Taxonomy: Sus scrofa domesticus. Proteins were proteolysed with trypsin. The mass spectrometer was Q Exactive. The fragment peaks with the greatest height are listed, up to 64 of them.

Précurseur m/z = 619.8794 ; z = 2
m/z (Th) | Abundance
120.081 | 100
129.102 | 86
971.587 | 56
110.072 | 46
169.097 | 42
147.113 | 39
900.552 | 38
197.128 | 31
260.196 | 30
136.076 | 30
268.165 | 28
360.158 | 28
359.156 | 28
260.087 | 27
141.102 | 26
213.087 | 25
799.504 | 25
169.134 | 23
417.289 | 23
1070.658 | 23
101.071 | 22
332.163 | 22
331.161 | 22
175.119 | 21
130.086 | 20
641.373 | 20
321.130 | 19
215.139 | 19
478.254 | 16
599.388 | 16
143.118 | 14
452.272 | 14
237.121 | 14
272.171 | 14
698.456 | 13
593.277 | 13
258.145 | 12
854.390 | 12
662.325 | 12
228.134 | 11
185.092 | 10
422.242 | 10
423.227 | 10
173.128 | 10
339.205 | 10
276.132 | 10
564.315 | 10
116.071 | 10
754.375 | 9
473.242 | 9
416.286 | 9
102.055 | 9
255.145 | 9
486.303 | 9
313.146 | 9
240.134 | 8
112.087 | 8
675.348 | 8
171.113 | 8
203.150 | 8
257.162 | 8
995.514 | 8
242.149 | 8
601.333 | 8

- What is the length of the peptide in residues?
  12 residues.

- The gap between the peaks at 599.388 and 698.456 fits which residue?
  Difference 99.068, in line with valine (V) (residue mass 99.068).

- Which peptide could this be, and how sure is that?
  APVATTVITIPR - 99%

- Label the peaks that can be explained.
  971.587 (y9+); 169.097 (b2+); 900.552 (y8+); 268.165 (b3+); 141.102 (a2+); 799.504 (y7+); 1070.658 (y10+); 175.119 (y1+); 599.388 (y5+); 272.171 (y2+); 698.456 (y6+); 422.242 (b5-H2O+); 339.205 (b4+); 255.145 (y2-NH3+); 486.303 (y4+); 112.087 (R-NH3 immonium)

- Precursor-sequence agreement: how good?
  Calc. m/z 619.8770, error +3.9 ppm.